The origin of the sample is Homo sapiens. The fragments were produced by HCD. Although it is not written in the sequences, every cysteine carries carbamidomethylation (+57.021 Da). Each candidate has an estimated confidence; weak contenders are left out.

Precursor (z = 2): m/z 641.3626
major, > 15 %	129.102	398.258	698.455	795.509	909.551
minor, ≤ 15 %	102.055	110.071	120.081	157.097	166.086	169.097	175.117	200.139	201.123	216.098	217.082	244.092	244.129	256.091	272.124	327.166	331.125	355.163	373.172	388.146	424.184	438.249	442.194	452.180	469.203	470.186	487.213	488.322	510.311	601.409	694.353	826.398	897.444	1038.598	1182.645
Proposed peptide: VGSENPPLTVIR
ID confidence: 99%
Mods: none
Chemical formula: C56H96N16O18
Theoretical neutral mass: 1280.7089 Da
Explained intensity: 82%
Bonds covered: 9 of 11
Protein match: Ras GTPase-activating-like protein IQGAP2 (IQGAP2, Q13576)
Residues: 774-785
Protein's organism: Homo sapiens
Neutral mass: 1280.711 Da
Order taken from the database: T9-I11
Fragment assignments: 795.51 [y7+] | 398.26 [y7++] | 698.46 [y6+] | 909.55 [y8+] | 129.10 [a2+] | 157.10 [b2+] | 1182.65 [y11+] | 470.19 [b5-NH3+] | 488.32 [y4+] | 355.16 [b4-H2O+] | 217.08 [int(SE)] | 373.17 [b4+] | 244.13 [b3+] | 244.09 [int(EN)] | 1038.60 [y9+] | 102.06 [immonium E] | 388.15 [int(GSEN)] | 487.21 [b5+] | 175.12 [y1+] | 601.41 [y5+] | 469.20 [b5-H2O+] | 331.13 [int(SEN)] | 201.12 [int(TV)] | 216.10 [int(EN-CO)]